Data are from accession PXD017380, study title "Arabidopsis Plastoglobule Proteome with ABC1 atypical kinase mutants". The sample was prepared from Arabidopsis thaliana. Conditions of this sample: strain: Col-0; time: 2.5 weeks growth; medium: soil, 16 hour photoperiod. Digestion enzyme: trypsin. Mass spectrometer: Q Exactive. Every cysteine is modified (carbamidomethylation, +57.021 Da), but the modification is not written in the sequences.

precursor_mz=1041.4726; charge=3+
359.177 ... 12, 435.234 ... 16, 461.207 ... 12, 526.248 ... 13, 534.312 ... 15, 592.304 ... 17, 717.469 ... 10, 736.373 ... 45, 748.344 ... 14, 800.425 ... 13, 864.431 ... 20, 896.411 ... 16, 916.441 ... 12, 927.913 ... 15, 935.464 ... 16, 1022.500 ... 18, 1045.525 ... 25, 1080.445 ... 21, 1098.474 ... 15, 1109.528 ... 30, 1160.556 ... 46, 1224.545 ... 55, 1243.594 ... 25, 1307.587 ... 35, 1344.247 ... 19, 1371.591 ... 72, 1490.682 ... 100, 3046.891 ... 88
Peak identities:
mz,ion
435.23,y3
534.31,y4
736.37,y6
864.43,y7
935.46,y8
1022.50,y9
1109.53,y10
1224.55,y11
1371.59,y12
927.91,y16²⁺
359.18,b3
896.41,b8
1098.47,b10
800.43,y7-CH4SO
1160.56,y11-CH4SO
748.34,b7-NH3
1080.45,b10-H2O
Hits:
  QMVTTFGMSDIGPWSLM(+15.99)DSSAQSDVIM(+15.99)R: 90%
Modifications: oxidation on M17 and oxidation on M27 | Molecular formula: C131H208N34O46S4 | Neutral mass: 3121.396 Da | Order not shown by the fragments: Q1-V3, T4-M8, S9-D10, I11-G12, P13-L16, S23-D24, I26-R28